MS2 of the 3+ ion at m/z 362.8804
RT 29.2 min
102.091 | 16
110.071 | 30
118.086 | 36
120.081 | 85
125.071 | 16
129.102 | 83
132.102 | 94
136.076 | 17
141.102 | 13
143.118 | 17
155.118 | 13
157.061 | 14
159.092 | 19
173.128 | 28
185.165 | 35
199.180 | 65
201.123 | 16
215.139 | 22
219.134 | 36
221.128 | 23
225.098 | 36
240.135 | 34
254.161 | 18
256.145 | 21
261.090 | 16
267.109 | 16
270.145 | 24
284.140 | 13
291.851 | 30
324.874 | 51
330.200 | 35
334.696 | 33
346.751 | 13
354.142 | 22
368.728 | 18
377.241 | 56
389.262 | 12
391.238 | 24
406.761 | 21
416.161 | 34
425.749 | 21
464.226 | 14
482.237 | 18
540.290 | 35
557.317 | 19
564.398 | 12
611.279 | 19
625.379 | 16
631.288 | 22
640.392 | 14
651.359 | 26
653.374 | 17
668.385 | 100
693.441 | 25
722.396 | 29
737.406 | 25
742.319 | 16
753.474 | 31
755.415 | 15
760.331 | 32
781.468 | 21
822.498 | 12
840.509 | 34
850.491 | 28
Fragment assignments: 132.102 = y1; 219.134 = y2; 668.385 = b7; 334.696 = b7++; 781.468 = b8; 391.238 = b8++; 201.123 = y2-H2O; 651.359 = b7-NH3; 850.491 = b9-H2O; 425.749 = b9-H2O++; 640.392 = a7; 753.474 = a8; 540.290 = int(PRSAAG)
Plausible peptides:
#1 KPRSAAGLSSL (90%)
Precursor mass error: +0.1 ppm
Explained intensity: 27%
Backbone bonds with an ion: 4 of 10
Source protein: Sickle tail protein homolog (KIAA1217, Q5T5P2)
Residues: 523-533
Species: Homo sapiens
Neutral mass: 1085.619 Da
Residues whose order the peaks leave open: K1-G7

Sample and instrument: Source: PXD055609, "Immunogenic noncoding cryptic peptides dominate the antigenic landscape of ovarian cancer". This sample is of Homo sapiens origin. Tumor tissue or ascites cells lysed in detergent buffer, precleared on Protein A-Sepharose, HLA class I-peptide complexes immunoaffinity-enriched, peptides eluted with 1% TFA and C18 stage-tip purified; LC-MS/MS on Orbitrap Eclipse, searched against RNA-seq-derived noncoding database. Experimental condition: clinical group: metastatic ovarian cancer; extract: HLA class I immunopeptidome. Note that the peptides were measured with no protease digestion. Acquisition: HCD on Orbitrap Eclipse.